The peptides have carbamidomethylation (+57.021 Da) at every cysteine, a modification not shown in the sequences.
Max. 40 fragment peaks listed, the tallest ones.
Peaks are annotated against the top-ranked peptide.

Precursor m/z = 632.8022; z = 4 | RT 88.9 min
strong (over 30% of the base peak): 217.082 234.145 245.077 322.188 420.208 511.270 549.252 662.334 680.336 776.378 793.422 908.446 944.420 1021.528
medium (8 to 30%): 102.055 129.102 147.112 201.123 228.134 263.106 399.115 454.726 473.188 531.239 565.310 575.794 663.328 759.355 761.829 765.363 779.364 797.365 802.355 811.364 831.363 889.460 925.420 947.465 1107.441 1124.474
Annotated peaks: y1 at 147.11, y2 at 234.15, y4 at 420.21, y5 at 549.25, y6 at 662.33, y7 at 776.38, y8 at 889.46, y1-H2O at 129.10, y5-H2O at 531.24, y7-NH3 at 759.36, b4-H2O at 399.12, b7-H2O at 831.36, b9-H2O at 1107.44, b13-H2O²⁺ at 761.83, b14-H2O²⁺ at 811.36, b16-NH3²⁺ at 925.42, a1 at 102.06
Assignment: EGN[+0.9840]DLYREM[+15.9949]KETGVINLEGESK (prob. 0.80)
Measured neutral mass: 2527.180 Da

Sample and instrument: Sample from Saccharomyces cerevisiae. The sample: material: mitochondria. Proteolysis: trypsin. Which instrument? Orbitrap Exploris 480.